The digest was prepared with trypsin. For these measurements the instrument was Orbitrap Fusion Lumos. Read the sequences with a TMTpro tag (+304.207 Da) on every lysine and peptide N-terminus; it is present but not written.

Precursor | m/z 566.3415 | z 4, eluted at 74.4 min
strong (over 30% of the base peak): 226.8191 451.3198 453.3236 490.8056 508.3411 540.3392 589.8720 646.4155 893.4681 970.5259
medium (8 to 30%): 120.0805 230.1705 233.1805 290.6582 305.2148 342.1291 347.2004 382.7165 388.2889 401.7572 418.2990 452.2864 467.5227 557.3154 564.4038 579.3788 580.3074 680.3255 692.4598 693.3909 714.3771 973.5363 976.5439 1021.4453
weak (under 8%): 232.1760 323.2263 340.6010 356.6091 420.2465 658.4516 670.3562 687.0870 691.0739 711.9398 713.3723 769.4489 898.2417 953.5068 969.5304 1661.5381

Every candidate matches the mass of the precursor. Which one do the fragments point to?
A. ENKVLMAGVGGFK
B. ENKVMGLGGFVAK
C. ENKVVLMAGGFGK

ENKVVLMAGGFGK, choice C. Matches among the b and y ions: 3 for A, 3 for B and 8 for C.

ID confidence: 0.99
Ions assigned: 120.0805 = immonium F | 305.2148 = whole tag | 451.3198 = y1 | 490.8056 = b3^2+ | 508.3411 = y2 | 540.3392 = b4^2+ | 589.8720 = b5^2+ | 646.4155 = b6^2+ | 711.9398 = b7^2+ | 769.4489 = y5